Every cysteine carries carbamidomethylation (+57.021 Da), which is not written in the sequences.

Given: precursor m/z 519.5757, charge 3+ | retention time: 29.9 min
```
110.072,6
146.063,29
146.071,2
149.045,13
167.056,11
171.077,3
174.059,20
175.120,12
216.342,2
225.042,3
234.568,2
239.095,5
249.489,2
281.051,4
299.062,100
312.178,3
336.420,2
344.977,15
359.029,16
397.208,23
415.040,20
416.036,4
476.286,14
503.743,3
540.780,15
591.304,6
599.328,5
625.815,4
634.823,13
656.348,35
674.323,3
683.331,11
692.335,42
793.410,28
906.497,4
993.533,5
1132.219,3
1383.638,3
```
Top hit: [Acetyl]-MDSTSSLHGSSLHR, 99%
Formula: C62H101N21O24S
Theoretical neutral mass: 1555.7049 Da
Bonds covered: 11 of 13
From protein: Protein FAM131B (FAM131B, Q86XD5)
Measured neutral mass: 1555.705 Da
Order not fixed by the main ion series: S10-L12
Peak assignments: 110.072: imm H, 146.063: a1, 174.059: b1, 175.120: y1, 312.178: y2, 397.208: y7 2+, 540.780: y10 2+, 591.304: y11 2+, 599.328: y5, 625.815: y12-H2O 2+, 634.823: y12 2+, 656.348: y6, 683.331: y13-H2O 2+, 692.335: y13 2+, 793.410: y7, 906.497: y8, 993.533: y9

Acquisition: The sample derives from Homo sapiens. Peptides were produced with trypsin as the protease. Dissociation method: HCD.